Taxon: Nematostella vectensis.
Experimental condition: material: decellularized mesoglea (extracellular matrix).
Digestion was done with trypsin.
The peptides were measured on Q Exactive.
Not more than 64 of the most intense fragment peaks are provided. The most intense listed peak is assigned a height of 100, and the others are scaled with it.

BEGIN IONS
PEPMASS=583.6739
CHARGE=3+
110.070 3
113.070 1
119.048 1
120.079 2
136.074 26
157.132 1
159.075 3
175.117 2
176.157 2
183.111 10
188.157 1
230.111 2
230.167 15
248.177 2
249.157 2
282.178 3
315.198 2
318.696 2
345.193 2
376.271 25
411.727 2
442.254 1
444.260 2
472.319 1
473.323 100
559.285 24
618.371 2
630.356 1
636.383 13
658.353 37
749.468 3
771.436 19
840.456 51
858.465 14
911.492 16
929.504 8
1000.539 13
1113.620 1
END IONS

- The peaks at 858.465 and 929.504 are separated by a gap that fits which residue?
  The residue matching the gap of 71.039 is alanine (A), residue mass 71.037.

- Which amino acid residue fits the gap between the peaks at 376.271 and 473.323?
  Measured gap 97.052 versus residue mass 97.053: a match to proline (P).

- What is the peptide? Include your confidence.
  (tmt)-DVDVLSAALYPK(tmt) (confident, 99%)

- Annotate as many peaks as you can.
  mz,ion
473.323,y2
840.456,b6-18
658.353,b4
136.074,Y immonium
376.271,y1
559.285,b3
771.436,b5
911.492,b7-18
230.167,whole tag
858.465,b6
1000.539,b8
636.383,y3
929.504,b7
159.075,SA internal
749.468,y4
230.111,SAA internal
345.193,b1
618.371,y3-18
318.696,y3^2+
444.260,b2
1113.620,b9
630.356,a4